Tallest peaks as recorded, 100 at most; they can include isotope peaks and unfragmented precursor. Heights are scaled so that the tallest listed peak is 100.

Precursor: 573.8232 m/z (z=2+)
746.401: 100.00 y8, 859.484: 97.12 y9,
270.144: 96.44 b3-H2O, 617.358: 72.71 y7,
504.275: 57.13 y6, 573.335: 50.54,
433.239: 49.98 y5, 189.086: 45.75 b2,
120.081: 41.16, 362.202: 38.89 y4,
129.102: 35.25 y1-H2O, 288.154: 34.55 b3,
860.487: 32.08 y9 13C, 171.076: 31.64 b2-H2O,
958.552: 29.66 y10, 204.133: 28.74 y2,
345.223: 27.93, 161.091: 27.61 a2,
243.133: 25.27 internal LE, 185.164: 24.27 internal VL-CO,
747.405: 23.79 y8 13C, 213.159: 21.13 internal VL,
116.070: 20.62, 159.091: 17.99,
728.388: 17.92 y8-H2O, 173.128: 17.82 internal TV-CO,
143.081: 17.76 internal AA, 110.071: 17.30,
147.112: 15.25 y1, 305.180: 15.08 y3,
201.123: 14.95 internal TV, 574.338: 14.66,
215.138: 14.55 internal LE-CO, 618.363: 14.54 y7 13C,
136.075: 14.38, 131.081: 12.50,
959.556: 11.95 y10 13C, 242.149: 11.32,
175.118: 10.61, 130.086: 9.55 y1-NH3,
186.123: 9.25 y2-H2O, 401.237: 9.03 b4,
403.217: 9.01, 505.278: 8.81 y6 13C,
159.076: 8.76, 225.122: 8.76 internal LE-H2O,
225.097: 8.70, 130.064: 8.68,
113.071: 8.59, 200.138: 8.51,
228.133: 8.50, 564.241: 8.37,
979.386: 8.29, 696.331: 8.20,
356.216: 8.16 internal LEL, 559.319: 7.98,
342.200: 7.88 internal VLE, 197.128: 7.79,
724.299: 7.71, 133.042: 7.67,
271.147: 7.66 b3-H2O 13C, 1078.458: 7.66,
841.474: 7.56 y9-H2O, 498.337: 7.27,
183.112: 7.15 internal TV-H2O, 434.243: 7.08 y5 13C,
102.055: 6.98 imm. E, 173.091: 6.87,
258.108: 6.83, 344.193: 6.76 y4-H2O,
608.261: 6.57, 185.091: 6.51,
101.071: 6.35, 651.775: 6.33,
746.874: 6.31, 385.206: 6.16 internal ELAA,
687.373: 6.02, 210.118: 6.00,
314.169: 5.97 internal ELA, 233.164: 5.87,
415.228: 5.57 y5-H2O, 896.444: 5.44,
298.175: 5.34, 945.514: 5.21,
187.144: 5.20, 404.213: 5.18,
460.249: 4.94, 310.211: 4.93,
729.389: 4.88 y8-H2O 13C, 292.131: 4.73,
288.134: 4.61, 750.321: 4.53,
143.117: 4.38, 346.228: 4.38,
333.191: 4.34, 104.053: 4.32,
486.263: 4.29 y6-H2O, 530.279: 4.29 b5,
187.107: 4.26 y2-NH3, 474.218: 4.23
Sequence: STVLELAAGTGK (prob. 99%)
Modifications: none
Formula: C49H87N13O18
Theoretical neutral mass: 1145.6292 Da
Precursor mass error: +2.3 ppm
Share of listed intensity explained: 69%
Measured neutral mass: 1145.632 Da
Residues whose order the peaks leave open: S1-T2
Further peaks fit a co-eluting peptide: GTFISHVNDWC(cam)AEGK/3 at m/z 574.26, with 159.08 is b2, 404.21 is y4, 564.24 is y5, 750.32 is y6, 979.39 is y8, 1078.46 is y9

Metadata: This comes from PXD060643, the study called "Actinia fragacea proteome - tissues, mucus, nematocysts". The biological source of the sample is Actinia fragacea. The proteins underwent trypsin digestion. Note that the instrument was Q Exactive HF.